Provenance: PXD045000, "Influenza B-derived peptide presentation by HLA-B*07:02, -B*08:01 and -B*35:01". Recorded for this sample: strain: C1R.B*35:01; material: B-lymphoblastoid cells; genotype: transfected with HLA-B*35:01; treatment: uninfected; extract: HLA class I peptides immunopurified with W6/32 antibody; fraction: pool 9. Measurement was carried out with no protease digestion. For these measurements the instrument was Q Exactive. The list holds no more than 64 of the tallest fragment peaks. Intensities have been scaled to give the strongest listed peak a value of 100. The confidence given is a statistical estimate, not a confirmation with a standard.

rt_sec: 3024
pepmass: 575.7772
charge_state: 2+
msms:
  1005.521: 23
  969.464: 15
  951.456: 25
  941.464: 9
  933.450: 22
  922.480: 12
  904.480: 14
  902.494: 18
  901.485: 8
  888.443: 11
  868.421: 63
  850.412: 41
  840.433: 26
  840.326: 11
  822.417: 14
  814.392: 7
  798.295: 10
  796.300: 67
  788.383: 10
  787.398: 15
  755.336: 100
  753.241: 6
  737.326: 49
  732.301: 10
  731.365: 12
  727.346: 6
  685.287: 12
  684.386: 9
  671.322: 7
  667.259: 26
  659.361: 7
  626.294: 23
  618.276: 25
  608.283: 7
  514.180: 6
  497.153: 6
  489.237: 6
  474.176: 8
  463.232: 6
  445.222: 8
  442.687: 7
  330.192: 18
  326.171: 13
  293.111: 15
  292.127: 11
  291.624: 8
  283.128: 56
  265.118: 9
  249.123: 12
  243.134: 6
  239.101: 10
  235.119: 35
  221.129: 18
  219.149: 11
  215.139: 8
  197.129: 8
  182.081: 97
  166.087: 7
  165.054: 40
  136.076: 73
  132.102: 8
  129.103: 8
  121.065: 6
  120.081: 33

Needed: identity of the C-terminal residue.
That is tyrosine (Y).

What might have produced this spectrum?
HPLDYELTY
Certainty: firm
Not ruled out: none close

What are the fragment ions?
136.076 imm. Y
182.081 y1
197.129 internal LT-H2O
215.139 internal LT
235.119 b2
243.134 internal EL
265.118 y2-H2O
283.128 y2
293.111 internal YE
326.171 internal PLD
330.192 b3-H2O
445.222 b4-H2O
463.232 b4
489.237 internal PLDY
608.283 b5-H2O
618.276 internal PLDYE
626.294 b5
727.346 a6
731.365 internal PLDYEL
737.326 b6-H2O
755.336 b6
850.412 b7-H2O
868.421 b7
951.456 b8-H2O
969.464 b8

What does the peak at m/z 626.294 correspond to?
The peak at m/z 626.294 is the ion b5, which here means the first 5 residues (HPLDY), charge 1+.

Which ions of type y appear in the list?
y1 and y2.